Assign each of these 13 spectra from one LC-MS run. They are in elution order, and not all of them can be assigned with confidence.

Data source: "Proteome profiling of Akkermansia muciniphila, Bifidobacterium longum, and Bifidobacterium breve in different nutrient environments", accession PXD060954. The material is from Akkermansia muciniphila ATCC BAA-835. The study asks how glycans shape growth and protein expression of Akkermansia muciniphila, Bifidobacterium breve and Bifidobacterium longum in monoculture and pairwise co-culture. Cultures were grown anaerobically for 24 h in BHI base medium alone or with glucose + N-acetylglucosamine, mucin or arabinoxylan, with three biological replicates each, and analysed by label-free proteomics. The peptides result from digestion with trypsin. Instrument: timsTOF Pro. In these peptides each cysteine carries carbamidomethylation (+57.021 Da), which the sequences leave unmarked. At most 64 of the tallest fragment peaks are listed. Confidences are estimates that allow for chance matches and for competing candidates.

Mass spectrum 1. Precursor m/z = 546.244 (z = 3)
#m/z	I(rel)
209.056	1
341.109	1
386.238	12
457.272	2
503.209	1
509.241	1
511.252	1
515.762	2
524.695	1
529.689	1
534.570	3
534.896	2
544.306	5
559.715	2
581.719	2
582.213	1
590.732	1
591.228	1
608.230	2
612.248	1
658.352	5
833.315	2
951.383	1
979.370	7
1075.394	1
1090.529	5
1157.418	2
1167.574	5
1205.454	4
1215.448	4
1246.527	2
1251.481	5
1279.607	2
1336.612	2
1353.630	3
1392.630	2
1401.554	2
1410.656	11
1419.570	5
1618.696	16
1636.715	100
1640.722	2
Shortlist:
#1 EN[-17.0265]GGEHKDENSAPAAK | 0.75
Interpreted peaks:
y4	386.238
y5 +A	457.272
y6 +S	544.306
y7 +N	658.352
y10(2+) +KDE	515.762
y11 +H	1167.574
y13 +GE	1353.630
y14 +G	1410.656
b4	341.109
b9	979.370
b11(2+) +NS	590.732
b12 +A	1251.481
b14 +PA	1419.570
y13-NH3	1336.612
y14-H2O	1392.630
b2-H2O	209.056
b8-NH3	833.315
b10-H2O	1075.394
b11-H2O(2+)	581.719
b11-NH3(2+)	582.213
b14-H2O	1401.554
p	1636.715
b11(2+) iso1	591.228

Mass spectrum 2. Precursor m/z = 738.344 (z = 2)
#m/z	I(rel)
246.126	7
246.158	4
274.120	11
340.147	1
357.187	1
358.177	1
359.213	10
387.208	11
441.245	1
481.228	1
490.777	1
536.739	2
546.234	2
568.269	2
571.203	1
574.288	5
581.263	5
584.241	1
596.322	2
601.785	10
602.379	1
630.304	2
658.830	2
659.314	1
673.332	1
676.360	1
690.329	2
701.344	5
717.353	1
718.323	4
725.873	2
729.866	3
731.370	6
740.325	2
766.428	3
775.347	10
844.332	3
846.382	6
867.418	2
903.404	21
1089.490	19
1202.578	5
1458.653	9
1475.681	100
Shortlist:
#1 CIIWGAGHYGDAR | 0.99
Interpreted peaks:
y2 +AR	246.158
y5 +YGD	581.263
y6 +H	718.323
y7 +G	775.347
y8 +A	846.382
y9 +G	903.404
y10 +W	1089.490
y11 +I	1202.578
y11(2+)	601.785
b2 +CI	274.120
b3 +I	387.208
b5 +WG	630.304
b6 +A	701.344
y10-NH3(2+)	536.739
a2	246.126
a3	359.213
p	1475.681

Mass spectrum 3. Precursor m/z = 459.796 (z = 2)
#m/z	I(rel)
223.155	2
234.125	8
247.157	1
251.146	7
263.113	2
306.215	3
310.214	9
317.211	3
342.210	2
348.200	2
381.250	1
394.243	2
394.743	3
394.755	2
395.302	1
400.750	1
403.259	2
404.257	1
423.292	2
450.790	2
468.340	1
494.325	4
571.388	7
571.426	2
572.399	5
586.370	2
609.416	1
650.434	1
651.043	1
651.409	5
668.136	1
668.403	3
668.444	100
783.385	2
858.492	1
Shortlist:
#1 LHPIVLAR | 0.55
Interpreted peaks:
y5	571.388
y6 +P	668.444
y7(2+) +H	403.259
b2 +LH	251.146
b3 +P	348.200
y3-NH3	342.210
y6-NH3	651.409
y7-NH3(2+)	394.743
a2	223.155
p-H2O(2+)	450.790
internal PIVL	423.292

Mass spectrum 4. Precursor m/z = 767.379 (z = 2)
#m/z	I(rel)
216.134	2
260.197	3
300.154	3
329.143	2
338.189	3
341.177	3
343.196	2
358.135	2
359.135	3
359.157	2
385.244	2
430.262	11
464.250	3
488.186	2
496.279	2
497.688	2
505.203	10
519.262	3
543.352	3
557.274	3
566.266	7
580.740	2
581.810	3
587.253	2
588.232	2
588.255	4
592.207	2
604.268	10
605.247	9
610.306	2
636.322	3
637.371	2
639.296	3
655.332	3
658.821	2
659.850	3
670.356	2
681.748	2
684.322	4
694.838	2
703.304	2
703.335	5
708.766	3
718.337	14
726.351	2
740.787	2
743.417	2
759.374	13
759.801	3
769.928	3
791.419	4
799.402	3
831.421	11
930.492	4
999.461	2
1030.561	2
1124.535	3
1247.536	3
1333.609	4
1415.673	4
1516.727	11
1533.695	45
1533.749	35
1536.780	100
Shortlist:
#1 FDGNAVVIIDKDNN | 0.90
Interpreted peaks:
y5	605.247
y6 +I	718.337
y7 +I	831.421
y8 +V	930.492
y12(2+)	636.322
b5	505.203
b6 +V	604.268
b7 +V	703.335
y5-NH3	588.232
b5-NH3	488.186
b6-NH3	587.253
b8-NH3	799.402
p	1533.749

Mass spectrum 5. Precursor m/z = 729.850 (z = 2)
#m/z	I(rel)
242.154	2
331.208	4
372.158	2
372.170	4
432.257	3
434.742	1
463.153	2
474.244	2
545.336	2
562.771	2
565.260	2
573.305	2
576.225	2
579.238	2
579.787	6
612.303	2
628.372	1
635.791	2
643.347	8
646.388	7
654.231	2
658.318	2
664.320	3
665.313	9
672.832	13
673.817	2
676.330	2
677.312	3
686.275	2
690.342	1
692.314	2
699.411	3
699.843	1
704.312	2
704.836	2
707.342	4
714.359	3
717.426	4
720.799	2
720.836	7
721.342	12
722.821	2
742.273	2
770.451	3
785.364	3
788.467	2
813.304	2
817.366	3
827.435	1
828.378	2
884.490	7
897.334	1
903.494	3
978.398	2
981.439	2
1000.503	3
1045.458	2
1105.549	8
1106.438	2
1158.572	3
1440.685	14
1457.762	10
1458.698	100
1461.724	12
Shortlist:
#1 GGWASD[-18.0106]DAATLTGVR | 0.55
#2 GGWAS[-18.0106]DDAATLTGVR | 0.15
#3 GGWASD[-18.0106]DAATITGVR | 0.15
Interpreted peaks for the first candidate:
y3 +GVR	331.208
y4 +T	432.257
y5 +L	545.336
y6 +T	646.388
y7 +A	717.426
y8 +A	788.467
y9 +D	903.494
y10 +D[-18.0106]	1000.503
y12 +AS	1158.572
y12(2+)	579.787
y13(2+) +W	672.832
b4	372.170
b8	742.273
b9 +A	813.304
y6-H2O	628.372
y7-H2O	699.411
y8-H2O	770.451
y13-NH3(2+)	664.320
p-H2O(2+)	720.836
p-NH3(2+)	721.342
p	1458.698

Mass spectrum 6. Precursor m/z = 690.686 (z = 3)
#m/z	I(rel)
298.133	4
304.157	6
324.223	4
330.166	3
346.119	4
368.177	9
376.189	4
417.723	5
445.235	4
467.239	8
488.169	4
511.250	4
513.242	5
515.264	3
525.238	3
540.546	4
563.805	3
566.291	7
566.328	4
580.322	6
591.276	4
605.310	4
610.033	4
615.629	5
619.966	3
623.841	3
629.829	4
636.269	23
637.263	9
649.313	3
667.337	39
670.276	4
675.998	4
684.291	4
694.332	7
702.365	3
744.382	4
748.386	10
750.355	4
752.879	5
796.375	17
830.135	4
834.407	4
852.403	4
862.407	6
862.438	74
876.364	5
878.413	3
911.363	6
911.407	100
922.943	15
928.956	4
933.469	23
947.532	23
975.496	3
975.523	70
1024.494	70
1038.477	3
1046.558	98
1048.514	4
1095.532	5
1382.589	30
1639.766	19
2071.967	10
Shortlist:
#1 LLPHTGENIALN[+0.9840]ETYVER | 0.99
Interpreted peaks:
y2 +ER	304.157
y4 +YV	566.291
y5 +T	667.337
y6 +E	796.375
y7 +N[+0.9840]	911.407
y8 +L	1024.494
y9 +A	1095.532
b3 +LLP	324.223
b7	748.386
b8 +N	862.438
b9 +I	975.523
b10 +A	1046.558
b11(2+) +L	580.322
b13(2+) +N[+0.9840]E	702.365
b14(2+) +T	752.879
b15(2+) +Y	834.407
b10-NH3(2+)	515.264
b14-NH3(2+)	744.382
a9	947.532
internal PHTGEN	636.269

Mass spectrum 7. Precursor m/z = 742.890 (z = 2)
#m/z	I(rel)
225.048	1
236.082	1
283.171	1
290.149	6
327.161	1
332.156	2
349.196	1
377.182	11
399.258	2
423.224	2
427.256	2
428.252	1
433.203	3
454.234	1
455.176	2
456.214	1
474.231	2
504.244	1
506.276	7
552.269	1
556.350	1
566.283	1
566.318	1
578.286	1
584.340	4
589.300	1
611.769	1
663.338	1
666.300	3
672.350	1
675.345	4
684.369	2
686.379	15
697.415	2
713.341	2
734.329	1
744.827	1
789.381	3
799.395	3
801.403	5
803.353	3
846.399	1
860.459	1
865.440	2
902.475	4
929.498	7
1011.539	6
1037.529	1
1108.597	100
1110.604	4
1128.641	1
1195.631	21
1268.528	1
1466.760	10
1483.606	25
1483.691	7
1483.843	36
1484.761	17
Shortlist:
#1 AAFSPPLDPAGNTVK | 0.90
Interpreted peaks:
y7	686.379
y8 +D	801.403
y10 +PL	1011.539
y10(2+)	506.276
y11 +P	1108.597
y12 +S	1195.631
b3 +AAF	290.149
b4 +S	377.182
b5 +P	474.231
b7 +PL	684.369
b8 +D	799.395
y13-NH3(2+)	663.338
p	1484.761
internal PPLD	423.224

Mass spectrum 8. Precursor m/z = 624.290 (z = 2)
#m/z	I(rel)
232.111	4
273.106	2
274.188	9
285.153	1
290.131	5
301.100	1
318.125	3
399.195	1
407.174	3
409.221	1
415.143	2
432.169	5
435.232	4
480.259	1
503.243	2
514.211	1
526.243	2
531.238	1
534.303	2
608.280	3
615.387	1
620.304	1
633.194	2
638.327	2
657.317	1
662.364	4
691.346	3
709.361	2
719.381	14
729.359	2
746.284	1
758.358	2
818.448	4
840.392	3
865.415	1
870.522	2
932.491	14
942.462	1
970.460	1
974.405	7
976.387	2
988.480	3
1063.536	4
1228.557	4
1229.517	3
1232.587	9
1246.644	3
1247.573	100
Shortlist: none found

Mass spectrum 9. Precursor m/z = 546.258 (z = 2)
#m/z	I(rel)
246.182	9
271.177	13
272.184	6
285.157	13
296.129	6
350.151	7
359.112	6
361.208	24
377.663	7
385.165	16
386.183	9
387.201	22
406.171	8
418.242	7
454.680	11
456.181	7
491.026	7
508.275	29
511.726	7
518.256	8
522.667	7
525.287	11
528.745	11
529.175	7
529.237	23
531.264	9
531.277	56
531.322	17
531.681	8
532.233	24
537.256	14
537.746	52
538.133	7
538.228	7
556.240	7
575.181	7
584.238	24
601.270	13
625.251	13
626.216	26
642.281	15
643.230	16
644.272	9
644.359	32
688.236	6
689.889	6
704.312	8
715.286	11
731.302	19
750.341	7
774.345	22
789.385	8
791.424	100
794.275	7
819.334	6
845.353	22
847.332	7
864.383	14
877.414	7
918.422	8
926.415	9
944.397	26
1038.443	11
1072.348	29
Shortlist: no confident match

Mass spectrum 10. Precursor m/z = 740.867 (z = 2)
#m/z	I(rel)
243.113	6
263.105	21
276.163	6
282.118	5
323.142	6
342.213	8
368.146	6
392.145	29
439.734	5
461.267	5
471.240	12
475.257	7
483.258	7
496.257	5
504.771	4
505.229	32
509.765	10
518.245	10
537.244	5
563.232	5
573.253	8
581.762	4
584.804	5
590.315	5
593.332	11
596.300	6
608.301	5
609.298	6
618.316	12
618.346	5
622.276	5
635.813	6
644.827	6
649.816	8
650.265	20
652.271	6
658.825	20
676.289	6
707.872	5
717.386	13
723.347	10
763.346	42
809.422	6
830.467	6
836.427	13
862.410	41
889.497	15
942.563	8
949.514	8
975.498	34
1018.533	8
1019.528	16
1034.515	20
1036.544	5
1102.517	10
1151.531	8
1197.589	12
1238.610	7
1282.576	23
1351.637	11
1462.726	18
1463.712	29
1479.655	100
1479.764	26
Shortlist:
#1 FDEIIVLSDGDEK selected as M+1 | 0.99
Interpreted peaks:
y5	563.232
y6 +S	650.265
y7 +L	763.346
y8 +V	862.410
y9 +I	975.498
b2 +FD	263.105
b3 +E	392.145
b4 +I	505.229
b5 +I	618.316
b6 +V	717.386
b7 +L	830.467
a5	590.315

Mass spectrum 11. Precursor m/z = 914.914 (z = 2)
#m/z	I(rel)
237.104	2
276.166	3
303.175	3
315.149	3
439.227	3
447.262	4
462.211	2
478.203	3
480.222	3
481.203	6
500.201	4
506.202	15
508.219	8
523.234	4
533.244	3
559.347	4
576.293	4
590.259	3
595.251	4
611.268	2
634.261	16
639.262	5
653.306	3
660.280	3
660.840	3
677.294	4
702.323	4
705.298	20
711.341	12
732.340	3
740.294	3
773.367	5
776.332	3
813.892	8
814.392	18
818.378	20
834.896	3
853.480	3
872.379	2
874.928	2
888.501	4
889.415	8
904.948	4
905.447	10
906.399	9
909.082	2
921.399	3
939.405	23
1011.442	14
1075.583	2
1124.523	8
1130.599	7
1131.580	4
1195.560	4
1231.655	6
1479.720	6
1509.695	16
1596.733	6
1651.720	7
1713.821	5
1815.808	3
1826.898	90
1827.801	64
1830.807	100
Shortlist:
#1 GDFWQALANN[+0.9840]GNTYTR | 0.90
#2 GDFWQALAN[+0.9840]NGNTYTR | 0.10
Interpreted peaks for the first candidate:
y2 +TR	276.166
y3 +Y	439.227
y6 +GNT	711.341
y9 +ANN[+0.9840]	1011.442
y10 +L	1124.523
y11 +A	1195.560
y13 +WQ	1509.695
b4	506.202
b5 +Q	634.261
b6 +A	705.298
b7 +L	818.378
b8 +A	889.415
y12-H2O(2+)	653.306
b8-NH3	872.379
a4	478.203
p-NH3(2+)	906.399
internal FWQ	462.211
internal FWQA	533.244

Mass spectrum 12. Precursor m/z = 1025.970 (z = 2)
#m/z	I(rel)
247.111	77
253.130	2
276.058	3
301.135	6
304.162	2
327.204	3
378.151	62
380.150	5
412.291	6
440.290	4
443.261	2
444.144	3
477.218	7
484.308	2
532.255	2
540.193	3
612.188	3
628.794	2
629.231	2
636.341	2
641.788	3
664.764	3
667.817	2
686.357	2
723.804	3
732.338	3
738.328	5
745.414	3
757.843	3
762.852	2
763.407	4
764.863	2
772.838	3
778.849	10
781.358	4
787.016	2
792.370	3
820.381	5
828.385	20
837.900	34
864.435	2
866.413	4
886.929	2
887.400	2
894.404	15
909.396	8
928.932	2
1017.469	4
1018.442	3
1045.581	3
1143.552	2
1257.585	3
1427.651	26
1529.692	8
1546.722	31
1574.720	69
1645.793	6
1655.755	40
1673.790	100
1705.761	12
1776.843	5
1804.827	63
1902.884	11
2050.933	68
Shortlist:
#1 VNLIGEHTDYNNGFVMPM | 0.99
Interpreted peaks:
y2 +PM	247.111
y3 +M	378.151
y4 +V	477.218
y8	909.396
b3 +VNL	327.204
b4 +I	440.290
b7 +GEH	763.407
b11(2+)	628.794
b13 +NG	1427.651
b14 +F	1574.720
b15 +V	1673.790
b16 +M	1804.827
b15-H2O(2+)	828.385
b16-NH3(2+)	894.404
a4	412.291
a14	1546.722
a15	1645.793
a16	1776.843
p	2050.933
internal GFV	304.162

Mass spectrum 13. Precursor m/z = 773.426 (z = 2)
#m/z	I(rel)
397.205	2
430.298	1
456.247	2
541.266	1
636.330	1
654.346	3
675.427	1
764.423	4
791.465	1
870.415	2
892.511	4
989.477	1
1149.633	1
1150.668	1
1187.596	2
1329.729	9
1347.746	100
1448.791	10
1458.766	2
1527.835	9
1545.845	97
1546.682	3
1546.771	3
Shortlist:
#1 PTPTGSLTDFVAVLK | 0.99
Interpreted peaks:
y4	430.298
y7 +DFV	791.465
y8 +T	892.511
y11 +GSL	1149.633
y13 +PT	1347.746
y14 +T	1448.791
b4	397.205
b6 +GS	541.266
b7 +L	654.346
b9 +TD	870.415
b12 +FVA	1187.596
y13-H2O	1329.729
b7-H2O	636.330
p-H2O(2+)	764.423
p	1545.845
internal PTGSL	456.247